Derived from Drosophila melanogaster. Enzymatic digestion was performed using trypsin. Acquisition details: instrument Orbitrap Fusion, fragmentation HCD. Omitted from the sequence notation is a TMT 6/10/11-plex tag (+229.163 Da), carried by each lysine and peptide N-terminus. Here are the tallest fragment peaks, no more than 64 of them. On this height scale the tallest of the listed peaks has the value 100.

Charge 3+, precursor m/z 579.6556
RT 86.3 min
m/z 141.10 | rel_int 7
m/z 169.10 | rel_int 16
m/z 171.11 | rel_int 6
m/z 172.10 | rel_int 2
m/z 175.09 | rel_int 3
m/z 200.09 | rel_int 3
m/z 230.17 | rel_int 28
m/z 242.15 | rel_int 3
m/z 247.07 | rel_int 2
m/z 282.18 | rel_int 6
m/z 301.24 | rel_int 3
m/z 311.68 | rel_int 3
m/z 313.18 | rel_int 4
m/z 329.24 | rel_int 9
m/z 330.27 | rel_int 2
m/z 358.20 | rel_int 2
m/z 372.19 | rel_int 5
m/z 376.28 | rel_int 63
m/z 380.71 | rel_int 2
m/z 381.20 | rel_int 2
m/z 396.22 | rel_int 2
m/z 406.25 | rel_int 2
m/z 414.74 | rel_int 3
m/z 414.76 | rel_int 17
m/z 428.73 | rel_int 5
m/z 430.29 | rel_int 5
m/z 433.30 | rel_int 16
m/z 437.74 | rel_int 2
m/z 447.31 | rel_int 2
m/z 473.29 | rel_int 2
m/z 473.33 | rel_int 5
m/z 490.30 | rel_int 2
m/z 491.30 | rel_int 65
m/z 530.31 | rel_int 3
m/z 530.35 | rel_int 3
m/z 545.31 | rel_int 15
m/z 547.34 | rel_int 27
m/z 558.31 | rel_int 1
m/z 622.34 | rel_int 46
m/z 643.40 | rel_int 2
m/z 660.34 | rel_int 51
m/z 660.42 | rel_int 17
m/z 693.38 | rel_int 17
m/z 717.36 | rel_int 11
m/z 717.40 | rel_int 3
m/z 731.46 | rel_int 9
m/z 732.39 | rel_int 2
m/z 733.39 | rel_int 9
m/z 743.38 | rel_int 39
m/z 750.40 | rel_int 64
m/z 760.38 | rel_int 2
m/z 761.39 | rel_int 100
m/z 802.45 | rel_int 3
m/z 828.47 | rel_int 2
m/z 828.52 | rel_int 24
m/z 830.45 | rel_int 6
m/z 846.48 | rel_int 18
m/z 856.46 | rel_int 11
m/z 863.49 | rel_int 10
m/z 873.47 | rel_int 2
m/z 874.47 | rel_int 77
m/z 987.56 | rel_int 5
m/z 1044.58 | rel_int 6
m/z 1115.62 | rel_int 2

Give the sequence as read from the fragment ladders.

In neutral form, the 3+ precursor at m/z 579.6556 has a mass of 1735.945 Da.

y series, C-terminal end first, starting from the mass of water plus a proton (19.018):
y1 376.28: +357.26 = K(+229.16)
y2 491.30: +115.02 = D
y3 622.34: +131.04 = M
y4 693.38: +71.04 = A
y5 750.40: +57.02 = G
y6 863.49: +113.09 = L/I
Delta mass, final y ion to intact peptide (MH+): 873.46 = a gap, not read here

b series, N-terminal end first, starting from the mass of a proton (1.007):
b1 329.24: +328.23 = V with the terminal +229.16
b2 430.29: +101.05 = T
b3 545.31: +115.02 = D
b4 660.34: +115.03 = D
b5 761.39: +101.05 = T
b6 874.47: +113.08 = L/I
b7 987.56: +113.09 = L/I
b8 1044.58: +57.02 = G
b9 1115.62: +71.04 = A
Delta mass, final b ion to full peptide (MH+ minus water): 603.32 = a gap, not read here

Match = VTDDTLLGAMDK, mass (calc.) = 1735.943 Da. The ladders do not distinguish L from I.

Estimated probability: 0.99
Fragment annotation: {"internal-LG": 171.11, "whole tag": 230.17, "internal-LGA": 242.15, "internal-MD": 247.07, "a1": 301.24, "y3²⁺": 311.68, "b1": 329.24, "y1": 376.28, "b2": 430.29, "y2-H2O": 473.29, "y2": 491.30, "b3": 545.31, "y3": 622.34, "b4": 660.34, "y4": 693.38, "y5-H2O": 732.39, "a5": 733.39, "b5-H2O": 743.38, "y5": 750.40, "b5": 761.39, "a6": 846.48, "b6-H2O": 856.46, "y6": 863.49, "b6": 874.47, "b7": 987.56, "b8": 1044.58, "b9": 1115.62}